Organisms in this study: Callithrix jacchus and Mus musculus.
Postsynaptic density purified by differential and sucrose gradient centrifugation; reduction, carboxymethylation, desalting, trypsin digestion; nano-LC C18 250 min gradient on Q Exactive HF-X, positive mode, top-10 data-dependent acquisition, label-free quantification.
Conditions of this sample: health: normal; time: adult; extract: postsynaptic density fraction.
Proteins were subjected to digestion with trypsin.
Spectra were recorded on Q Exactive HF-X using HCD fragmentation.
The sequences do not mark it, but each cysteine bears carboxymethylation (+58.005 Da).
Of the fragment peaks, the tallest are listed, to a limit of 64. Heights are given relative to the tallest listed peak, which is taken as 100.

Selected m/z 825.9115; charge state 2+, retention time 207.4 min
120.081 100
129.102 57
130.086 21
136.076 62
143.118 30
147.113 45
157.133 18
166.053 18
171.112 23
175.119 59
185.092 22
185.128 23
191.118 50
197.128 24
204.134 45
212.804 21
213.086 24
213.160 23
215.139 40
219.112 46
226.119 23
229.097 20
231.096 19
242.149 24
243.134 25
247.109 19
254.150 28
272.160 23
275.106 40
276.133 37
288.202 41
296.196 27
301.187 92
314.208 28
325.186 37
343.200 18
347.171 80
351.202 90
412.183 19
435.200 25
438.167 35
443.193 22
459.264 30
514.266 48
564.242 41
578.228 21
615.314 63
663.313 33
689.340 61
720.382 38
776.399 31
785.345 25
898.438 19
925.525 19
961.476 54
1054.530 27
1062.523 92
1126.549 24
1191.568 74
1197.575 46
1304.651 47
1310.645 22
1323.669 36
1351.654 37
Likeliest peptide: AFQLETGQLVECVR
Confidence in the match: very high
Chemical formula: C71H115N19O24S
Monoisotopic mass: 1649.8083 Da
Explained intensity: 30%
Bonds covered: 10 of 13
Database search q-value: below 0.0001
Measured neutral mass: 1649.808 Da
Order not shown by the fragments: A1-F2, G7-Q8, C12-V13
Peak annotations: 175.119 is y1, 435.200 is y3, 564.242 is y4, 663.313 is y5, 776.399 is y6, 961.476 is y8, 1062.523 is y9, 1191.568 is y10, 1304.651 is y11, 219.112 is b2, 347.171 is b3, 191.118 is a2, 120.081 is F immonium